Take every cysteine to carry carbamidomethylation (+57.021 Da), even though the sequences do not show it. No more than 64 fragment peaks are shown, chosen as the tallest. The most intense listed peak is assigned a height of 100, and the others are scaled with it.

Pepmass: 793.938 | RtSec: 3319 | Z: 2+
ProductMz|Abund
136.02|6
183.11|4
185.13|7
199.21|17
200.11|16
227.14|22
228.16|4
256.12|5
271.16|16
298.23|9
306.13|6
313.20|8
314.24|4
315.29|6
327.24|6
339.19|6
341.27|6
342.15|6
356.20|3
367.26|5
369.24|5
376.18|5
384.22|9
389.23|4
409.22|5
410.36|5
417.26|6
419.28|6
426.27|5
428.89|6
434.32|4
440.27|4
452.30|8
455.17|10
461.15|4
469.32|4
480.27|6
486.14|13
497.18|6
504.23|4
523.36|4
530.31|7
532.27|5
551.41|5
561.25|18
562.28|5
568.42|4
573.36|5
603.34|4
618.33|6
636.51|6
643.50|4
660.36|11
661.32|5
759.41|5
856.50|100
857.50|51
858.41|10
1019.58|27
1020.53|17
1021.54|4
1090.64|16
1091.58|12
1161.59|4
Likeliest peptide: LLAQAAYPVVGQSNR
How sure: almost certain
PTMs: none
Calculated mass: 1585.8576 Da
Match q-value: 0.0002
From protein: Glucan biosynthesis protein (N4G62_16915, A0ABU5LUW4)
Location: 454-468
Assignments: y(3) +SNR (376.18), y(4) +Q (504.23), y(5) +G (561.25), y(6) +V (660.36), y(7) +V (759.41), y(8) +P (856.50), y(8) 2+ (428.89), y(9) +Y (1019.58), y(10) +A (1090.64), y(11) +A (1161.59), b(2) +LL (227.14), b(3) +A (298.23), b(4) +Q (426.27), b(5) +A (497.18), b(6) +A (568.42), y(2)-H2O (271.16), b(4)-NH3 (409.22), b(5)-NH3 (480.27), b(6)-NH3 (551.41), a(2) (199.21), a(5) (469.32), Y immonium (136.02), y(5) M+1 (562.28), y(6) M+1 (661.32), y(8) M+1 (857.50), y(9) M+1 (1020.53), y(10) M+1 (1091.58)

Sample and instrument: The study covers Rhizobium sp. Leaf68 and Sphingomonas sp. Leaf257. Peptides were generated by digestion with trypsin. How were the spectra acquired? On Orbitrap Fusion, using HCD. The fragment scans are low resolution (about ±0.5 m/z).